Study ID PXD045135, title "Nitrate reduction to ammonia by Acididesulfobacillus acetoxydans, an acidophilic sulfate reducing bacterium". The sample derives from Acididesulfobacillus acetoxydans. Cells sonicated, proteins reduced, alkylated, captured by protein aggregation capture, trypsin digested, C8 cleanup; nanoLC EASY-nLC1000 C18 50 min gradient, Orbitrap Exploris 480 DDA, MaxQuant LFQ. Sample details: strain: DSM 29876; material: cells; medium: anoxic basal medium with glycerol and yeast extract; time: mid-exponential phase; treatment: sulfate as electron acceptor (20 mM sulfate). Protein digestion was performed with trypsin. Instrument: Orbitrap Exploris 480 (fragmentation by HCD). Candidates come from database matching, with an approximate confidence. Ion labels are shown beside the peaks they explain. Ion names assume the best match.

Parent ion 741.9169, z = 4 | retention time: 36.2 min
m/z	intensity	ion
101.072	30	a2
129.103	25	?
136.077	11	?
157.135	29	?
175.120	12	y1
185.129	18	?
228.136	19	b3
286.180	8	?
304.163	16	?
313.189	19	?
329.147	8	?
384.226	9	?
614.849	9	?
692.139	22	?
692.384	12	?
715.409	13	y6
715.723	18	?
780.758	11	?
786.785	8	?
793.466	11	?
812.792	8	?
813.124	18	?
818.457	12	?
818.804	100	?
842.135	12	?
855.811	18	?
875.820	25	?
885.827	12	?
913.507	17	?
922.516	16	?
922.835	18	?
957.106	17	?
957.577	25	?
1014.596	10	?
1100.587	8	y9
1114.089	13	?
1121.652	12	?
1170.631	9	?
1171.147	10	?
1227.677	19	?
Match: AGVLTALIQSERPLSQTVQQELQNGKR, probability 60% / something else, probability 40%